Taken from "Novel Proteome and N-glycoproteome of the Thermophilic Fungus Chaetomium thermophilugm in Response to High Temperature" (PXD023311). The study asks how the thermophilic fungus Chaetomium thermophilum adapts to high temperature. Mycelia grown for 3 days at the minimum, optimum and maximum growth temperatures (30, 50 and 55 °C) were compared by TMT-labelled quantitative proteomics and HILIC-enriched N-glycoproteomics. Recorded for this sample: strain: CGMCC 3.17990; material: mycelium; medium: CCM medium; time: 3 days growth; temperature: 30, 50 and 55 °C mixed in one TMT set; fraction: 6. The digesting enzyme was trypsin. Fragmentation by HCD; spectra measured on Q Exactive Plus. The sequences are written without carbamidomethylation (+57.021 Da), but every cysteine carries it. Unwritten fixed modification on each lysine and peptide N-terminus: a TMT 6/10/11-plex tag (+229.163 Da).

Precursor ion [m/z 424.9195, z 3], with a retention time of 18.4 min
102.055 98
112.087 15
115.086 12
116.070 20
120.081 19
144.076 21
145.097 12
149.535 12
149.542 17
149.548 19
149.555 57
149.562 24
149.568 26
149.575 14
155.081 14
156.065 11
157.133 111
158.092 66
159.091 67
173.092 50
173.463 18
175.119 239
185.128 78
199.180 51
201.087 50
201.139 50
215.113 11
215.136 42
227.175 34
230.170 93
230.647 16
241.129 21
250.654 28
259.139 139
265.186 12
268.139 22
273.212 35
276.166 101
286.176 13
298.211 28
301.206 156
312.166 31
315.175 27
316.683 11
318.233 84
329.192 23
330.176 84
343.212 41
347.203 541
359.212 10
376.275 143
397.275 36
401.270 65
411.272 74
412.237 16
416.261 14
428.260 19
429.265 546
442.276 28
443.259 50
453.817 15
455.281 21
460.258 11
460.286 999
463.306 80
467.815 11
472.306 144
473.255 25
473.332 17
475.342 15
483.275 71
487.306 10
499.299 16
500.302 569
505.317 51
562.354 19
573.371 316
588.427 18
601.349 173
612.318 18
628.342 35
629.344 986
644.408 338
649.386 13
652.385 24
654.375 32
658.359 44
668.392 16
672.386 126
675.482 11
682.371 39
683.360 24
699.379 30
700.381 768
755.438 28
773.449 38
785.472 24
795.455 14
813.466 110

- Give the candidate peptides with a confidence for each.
  AQAEAILATR
Match confidence: confident, 99%
Other possibilities: none close

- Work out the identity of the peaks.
  y1 = 175.119, y2 = 276.166, y3 = 347.203, y4 = 460.286, y4++ = 230.647, y5 = 573.371, y6 = 644.408, y7 = 773.449, b1 = 301.206, b2 = 429.265, b3 = 500.302, b4 = 629.344, b5 = 700.381, b6 = 813.466, y1-NH3 = 158.092, y2-NH3 = 259.139, y3-H2O = 329.192, y3-NH3 = 330.176, y4-H2O = 442.276, y4-NH3 = 443.259, y7-H2O = 755.438, b2-NH3 = 412.237, b3-NH3 = 483.275, b4-NH3 = 612.318, b5-H2O = 682.371, b5-NH3 = 683.360, b6-H2O = 795.455, a1 = 273.212, a2 = 401.270, a3 = 472.306, a4 = 601.349, a5 = 672.386, a6 = 785.472, internal-AT-CO = 145.097, internal-AT-H2O = 155.081, internal-AI-CO = 157.133, internal-AT = 173.092, internal-AI = 185.128, internal-IL-CO = 199.180, internal-AE = 201.087, internal-IL = 227.175, internal-LAT = 286.176, internal-AIL = 298.211, imm. E = 102.055, imm. R-NH3 = 112.087, intact tag = 230.170

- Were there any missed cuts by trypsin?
  No missed cleavages.

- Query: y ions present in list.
  y1, y2, y3, y4, y5, y6 and y7.